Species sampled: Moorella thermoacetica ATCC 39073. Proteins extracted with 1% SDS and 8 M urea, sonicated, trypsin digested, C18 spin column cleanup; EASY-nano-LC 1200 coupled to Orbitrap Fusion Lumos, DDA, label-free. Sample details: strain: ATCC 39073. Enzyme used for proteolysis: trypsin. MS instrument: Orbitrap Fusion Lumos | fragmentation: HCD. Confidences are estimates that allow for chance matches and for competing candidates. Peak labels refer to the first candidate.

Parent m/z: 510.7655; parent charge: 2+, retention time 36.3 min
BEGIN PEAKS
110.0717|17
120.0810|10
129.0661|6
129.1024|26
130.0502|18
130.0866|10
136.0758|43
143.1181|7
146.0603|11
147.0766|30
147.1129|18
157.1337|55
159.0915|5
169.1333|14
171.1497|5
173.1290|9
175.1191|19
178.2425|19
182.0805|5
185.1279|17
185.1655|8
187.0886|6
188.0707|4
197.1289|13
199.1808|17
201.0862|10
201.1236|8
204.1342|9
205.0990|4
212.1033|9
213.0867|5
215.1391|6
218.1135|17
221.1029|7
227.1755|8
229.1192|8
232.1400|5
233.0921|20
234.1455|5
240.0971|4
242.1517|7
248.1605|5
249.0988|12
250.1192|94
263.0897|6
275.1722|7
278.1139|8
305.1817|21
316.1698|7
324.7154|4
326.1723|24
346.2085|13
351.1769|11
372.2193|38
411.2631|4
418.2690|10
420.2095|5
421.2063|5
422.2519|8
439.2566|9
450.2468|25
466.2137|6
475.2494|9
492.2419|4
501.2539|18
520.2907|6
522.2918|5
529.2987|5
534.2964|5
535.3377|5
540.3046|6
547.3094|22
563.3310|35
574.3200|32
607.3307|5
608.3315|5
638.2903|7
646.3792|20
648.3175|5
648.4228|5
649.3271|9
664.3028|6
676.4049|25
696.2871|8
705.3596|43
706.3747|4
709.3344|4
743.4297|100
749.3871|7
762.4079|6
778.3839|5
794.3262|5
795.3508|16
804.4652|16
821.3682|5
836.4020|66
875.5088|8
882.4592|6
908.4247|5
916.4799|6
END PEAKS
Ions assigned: 147.1129 [y1 +K], 275.1722 [y3 +GA], 346.2085 [y4 +A], 475.2494 [y5 +E], 574.3200 [y6 +V], 705.3596 [y7 +M], 836.4020 [y8 +M], 185.1279 [b2 +AI], 316.1698 [b3 +M], 129.1024 [y1-H2O], 130.0866 [y1-NH3], 201.1236 [y2-NH3], 157.1337 [a2]
Ranked matches:
  AIMMVEAGAK (0.99)
Calculated mass: 1019.5144 Da | Error: +2.0 ppm | Explained intensity: 22% | Bond coverage: 7 of 9 | Precursor neutral mass: 1019.516 Da | Cleavage: one end was not made by the enzyme | Order not shown by the fragments: A1-I2, G8-A9